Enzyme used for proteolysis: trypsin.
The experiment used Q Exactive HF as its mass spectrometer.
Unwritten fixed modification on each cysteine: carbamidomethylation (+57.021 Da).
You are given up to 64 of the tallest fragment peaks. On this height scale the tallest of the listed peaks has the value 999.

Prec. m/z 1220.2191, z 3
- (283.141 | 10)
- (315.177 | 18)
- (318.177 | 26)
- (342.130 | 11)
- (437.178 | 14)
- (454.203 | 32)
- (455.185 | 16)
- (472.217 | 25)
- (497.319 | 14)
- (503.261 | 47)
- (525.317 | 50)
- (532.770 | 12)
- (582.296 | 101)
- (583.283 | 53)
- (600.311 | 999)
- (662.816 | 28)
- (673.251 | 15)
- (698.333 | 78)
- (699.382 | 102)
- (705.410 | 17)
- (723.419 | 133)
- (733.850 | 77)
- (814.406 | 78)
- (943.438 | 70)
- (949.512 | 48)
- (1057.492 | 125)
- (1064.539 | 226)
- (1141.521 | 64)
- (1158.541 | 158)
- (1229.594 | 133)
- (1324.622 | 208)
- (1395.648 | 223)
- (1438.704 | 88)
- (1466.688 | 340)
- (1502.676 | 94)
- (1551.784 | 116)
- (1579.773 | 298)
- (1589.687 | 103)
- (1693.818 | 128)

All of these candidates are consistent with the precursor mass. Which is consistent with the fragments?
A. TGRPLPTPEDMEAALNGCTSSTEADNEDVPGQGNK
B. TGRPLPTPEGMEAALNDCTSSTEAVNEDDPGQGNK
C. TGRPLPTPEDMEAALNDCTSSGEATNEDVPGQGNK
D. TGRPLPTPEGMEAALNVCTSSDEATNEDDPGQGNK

C (TGRPLPTPEDMEAALNDCTSSGEATNEDVPGQGNK). Counting the matched b and y ions gives 21 for A, 7 for B, 25 for C and 7 for D.

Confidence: very high
Annotation: 283.141 -> internal-PGQ, 315.177 -> b3, 318.177 -> y3, 342.130 -> internal-PED, 454.203 -> internal-PGQGN, 497.319 -> a5, 503.261 -> y5, 525.317 -> b5, 532.770 -> b10^2, 583.283 -> y6-NH3, 600.311 -> y6, 662.816 -> b12^2, 673.251 -> internal-PEDMEA, 698.333 -> b13^2, 699.382 -> y7, 705.410 -> b7-H2O, 723.419 -> b7, 733.850 -> b14^2, 814.406 -> y8, 943.438 -> y9, 949.512 -> b9, 1057.492 -> y10, 1064.539 -> b10, 1141.521 -> y11-NH3, 1158.541 -> y11, 1229.594 -> y12, 1324.622 -> b12, 1395.648 -> b13, 1438.704 -> a14, 1466.688 -> b14, 1502.676 -> y15, 1551.784 -> a15, 1579.773 -> b15, 1589.687 -> y16, 1693.818 -> b16